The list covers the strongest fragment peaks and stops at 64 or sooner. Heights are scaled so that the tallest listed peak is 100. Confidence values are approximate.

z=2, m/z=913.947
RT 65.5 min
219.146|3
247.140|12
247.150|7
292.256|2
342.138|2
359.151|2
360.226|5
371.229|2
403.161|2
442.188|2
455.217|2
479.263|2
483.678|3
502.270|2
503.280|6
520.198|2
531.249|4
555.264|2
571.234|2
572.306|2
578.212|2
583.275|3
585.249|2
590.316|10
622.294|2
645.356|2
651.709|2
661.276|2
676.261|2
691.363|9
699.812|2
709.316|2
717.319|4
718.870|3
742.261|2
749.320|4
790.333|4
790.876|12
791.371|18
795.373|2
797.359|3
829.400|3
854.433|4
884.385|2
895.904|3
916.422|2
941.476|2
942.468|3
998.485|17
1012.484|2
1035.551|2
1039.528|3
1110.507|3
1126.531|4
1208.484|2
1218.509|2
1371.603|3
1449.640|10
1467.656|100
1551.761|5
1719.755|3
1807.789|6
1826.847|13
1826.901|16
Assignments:
m/z 503.28: y(4)
m/z 590.32: y(5) +S
m/z 691.36: y(6) +T
m/z 854.43: y(7) +Y
m/z 941.48: y(8) +S
m/z 998.49: y(9) +G
m/z 1126.53: y(10) +Q
m/z 1467.66: y(13) +PDE
m/z 790.88: y(14)(2+) +L
m/z 247.14: b(2) +VF
m/z 360.23: b(3) +L
m/z 572.31: b(5) +PD
m/z 829.40: b(7) +EQ
m/z 371.23: y(3)-H2O
m/z 555.26: y(10)-NH3(2+)
m/z 1449.64: y(13)-H2O
m/z 219.15: a(2)
m/z 791.37: y(14)(2+) isotope
Candidate peptides:
  VFLPDEQGSYTSNEIK	0.99
Modified residues: none; Formula: C81H123N19O29; Intensity explained: 61%; Cleavages seen: 10 of 15; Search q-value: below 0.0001; Taxon: Schizosaccharomyces pombe; Neutral mass: 1825.879 Da; Order taken from the database: V1-F2, P4-D5, N13-K16

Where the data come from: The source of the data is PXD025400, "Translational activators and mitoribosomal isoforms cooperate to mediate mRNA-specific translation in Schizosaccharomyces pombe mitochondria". Biological source: Schizosaccharomyces pombe 927. The study identifies translational activators (Cbp7, Cbp8) and partners controlling Cytb and Cox1 synthesis in fission yeast mitochondria. cMyc-tagged Cbp7, Mrh5 and Ppr4 were immunoprecipitated from mitochondrial extracts, with an untagged wild type as control, and co-purifying proteins were identified by LC-MS/MS. Sample conditions: material: mitochondria; extract: anti-cMyc immunoprecipitate. Digestion was done with trypsin. Mass spectrometer used: timsTOF Pro.